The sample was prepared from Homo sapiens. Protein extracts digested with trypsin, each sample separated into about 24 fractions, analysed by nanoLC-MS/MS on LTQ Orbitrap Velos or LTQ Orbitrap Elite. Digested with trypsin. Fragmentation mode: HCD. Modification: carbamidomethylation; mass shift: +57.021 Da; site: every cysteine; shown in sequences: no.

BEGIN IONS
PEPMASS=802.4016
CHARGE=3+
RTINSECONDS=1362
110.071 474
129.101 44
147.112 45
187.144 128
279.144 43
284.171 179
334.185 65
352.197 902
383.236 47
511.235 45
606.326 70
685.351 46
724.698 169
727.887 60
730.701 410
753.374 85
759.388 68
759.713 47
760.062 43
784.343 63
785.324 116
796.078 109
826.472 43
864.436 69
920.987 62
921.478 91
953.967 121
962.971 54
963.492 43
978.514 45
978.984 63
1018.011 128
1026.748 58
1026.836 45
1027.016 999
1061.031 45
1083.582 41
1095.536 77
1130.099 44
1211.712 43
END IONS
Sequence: TLHPDLGTDKDKEQWKEVHK picked at isotope +1
Match confidence: 0.90
Also possible: none found
Monoisotopic mass: 2403.2183 Da
Bonds covered: 9 of 19
Precursor neutral mass: 2404.183 Da (M+1 peak)
Residues the ladder does not order: T1-L2, P4-D5, G7-D9, K10-D11, K12-E17
Fragment ions:
H immonium	110.071
y1-H2O+	129.101
y1+	147.112
a2+	187.144
y2+	284.171
b3-H2O+	334.185
b3+	352.197
y3+	383.236
y9++	606.326
y11++	727.887
y18+++	730.701
prec-H2O+++	796.078
y14++	864.436
y15++	920.987
y17-H2O++	1018.011
y17++	1027.016
b18++	1061.031
y18++	1095.536